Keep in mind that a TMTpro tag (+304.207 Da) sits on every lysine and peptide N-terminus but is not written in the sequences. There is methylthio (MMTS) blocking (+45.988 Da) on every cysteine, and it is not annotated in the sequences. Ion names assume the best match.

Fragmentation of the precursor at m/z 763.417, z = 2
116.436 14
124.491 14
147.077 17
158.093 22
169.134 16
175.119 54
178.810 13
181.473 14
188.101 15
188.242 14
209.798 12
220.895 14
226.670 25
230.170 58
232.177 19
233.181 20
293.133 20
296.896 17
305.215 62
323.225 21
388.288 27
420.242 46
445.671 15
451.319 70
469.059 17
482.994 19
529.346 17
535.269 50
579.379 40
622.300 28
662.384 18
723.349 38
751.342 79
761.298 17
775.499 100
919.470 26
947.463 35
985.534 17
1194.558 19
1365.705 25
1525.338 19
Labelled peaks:
mz,ion
305.22,cleaved tag
420.24,b1
451.32,y1
535.27,b2
579.38,y2
622.30,b3
723.35,a4
751.34,b4
775.50,y4
919.47,a6
947.46,b6
Putative IDs:
1. DDSEPVQK, 99%
PTMs: only the fixed ones; Theoretical neutral mass: 1524.8281 Da; Cleavages seen: 6 of 7; Source protein: Ras GTPase-activating protein-binding protein 1 (G3BP1, Q13283)

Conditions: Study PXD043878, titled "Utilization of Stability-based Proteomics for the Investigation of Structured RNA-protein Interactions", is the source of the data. This one is from Homo sapiens. Experimental condition: strain: LNCaP; material: nuclear lysate. Peptides were produced with trypsin as the protease. Recorded with HCD fragmentation (instrument: Orbitrap Exploris 480).